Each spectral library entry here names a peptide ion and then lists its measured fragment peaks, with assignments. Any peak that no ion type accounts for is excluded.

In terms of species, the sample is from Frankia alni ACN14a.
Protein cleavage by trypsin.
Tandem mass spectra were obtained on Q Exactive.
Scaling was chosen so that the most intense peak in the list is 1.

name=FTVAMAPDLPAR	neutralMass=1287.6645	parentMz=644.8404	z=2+
| mz | I | assignment |
| --- | --- | --- |
| 668.373 | 1.00 | y6 |
| 456.293 | 0.91 | y4 |
| 941.489 | 0.68 | y9 |
| 739.410 | 0.64 | y7 |
| 870.451 | 0.63 | y8 |
| 231.113 | 0.61 | b2-H2O |
| 330.181 | 0.45 | b3-H2O |
| 120.081 | 0.45 | imm F |
| 249.124 | 0.36 | b2 |
| 221.129 | 0.34 | a2 |
| 175.119 | 0.32 | y1 |
| 158.092 | 0.29 | y1-NH3 |
| 1040.558 | 0.27 | y10 |
| 343.208 | 0.21 | y3 |
| 419.229 | 0.17 | b4 |
| 171.113 | 0.16 | internal VA |
| 334.689 | 0.14 | y6^2 |
| 272.161 | 0.14 | internal TVA |
| 326.183 | 0.12 | y3-NH3 |
| 302.153 | 0.12 | internal VAM |
| 201.124 | 0.12 | internal TV |
| 348.193 | 0.11 | b3 |
| 173.129 | 0.10 | internal TV-CO |
| 203.085 | 0.09 | internal AM |
| 104.053 | 0.09 | imm M |
| 143.118 | 0.09 | internal VA-CO |
| 571.319 | 0.06 | y5 |
| 651.343 | 0.06 | y6-NH3 |
| 401.220 | 0.05 | b4-H2O |
$$$$
How sure: almost certain

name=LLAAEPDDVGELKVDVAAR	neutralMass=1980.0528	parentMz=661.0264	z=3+
| mz | I | assignment |
| --- | --- | --- |
| 742.391 | 1.00 | y14^2 |
| 199.181 | 0.66 | a2 |
| 227.175 | 0.44 | b2 |
| 1057.599 | 0.37 | y10 |
| 175.119 | 0.29 | y1 |
| 877.953 | 0.25 | y17^2 |
| 797.910 | 0.20 | y15-H2O^2 |
| 416.262 | 0.20 | y4 |
| 328.114 | 0.18 | internal PDD |
| 630.359 | 0.18 | y6 |
| 636.351 | 0.17 | y12^2 |
| 298.213 | 0.16 | b3 |
| 758.452 | 0.16 | y7 |
| 871.534 | 0.14 | y8 |
| 578.838 | 0.14 | y11^2 |
| 531.289 | 0.13 | y5 |
| 529.309 | 0.12 | y10^2 |
| 1483.776 | 0.11 | y14 |
| 842.434 | 0.11 | y16^2 |
$$$$
How sure: almost certain

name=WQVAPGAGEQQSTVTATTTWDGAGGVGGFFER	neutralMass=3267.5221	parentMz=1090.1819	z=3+
| mz | I | assignment |
| --- | --- | --- |
| 1053.512 | 1.00 | y11 |
| 712.341 | 0.82 | y6 |
| 925.453 | 0.79 | y9 |
| 1168.539 | 0.74 | y12 |
| 315.145 | 0.67 | b2 |
| 1354.620 | 0.56 | y13 |
| 485.251 | 0.55 | b4 |
| 414.213 | 0.54 | b3 |
| 1455.668 | 0.36 | y14 |
| 868.431 | 0.32 | y8 |
| 1556.716 | 0.22 | y15 |
| 655.320 | 0.22 | y5 |
| 1657.762 | 0.21 | y16 |
| 1439.685 | 0.19 | b14 |
| 996.487 | 0.19 | y10 |
| 451.233 | 0.17 | y3 |
| 1829.859 | 0.17 | y18 |
| 811.411 | 0.16 | y7 |
| 298.119 | 0.16 | b2-NH3 |
| 710.360 | 0.13 | b7 |
| 540.243 | 0.12 | internal PGAGEQ |
| 1152.540 | 0.10 | b11 |
| 1728.795 | 0.10 | y17 |
| 468.226 | 0.10 | b4-NH3 |
| 299.171 | 0.10 | internal QVA |
| 412.183 | 0.10 | internal PGAGE |
| 304.162 | 0.09 | y2 |
| 1024.488 | 0.08 | b10 |
| 598.298 | 0.08 | y4 |
| 1340.622 | 0.08 | b13 |
| 1322.619 | 0.07 | b13-H2O |
$$$$
How sure: almost certain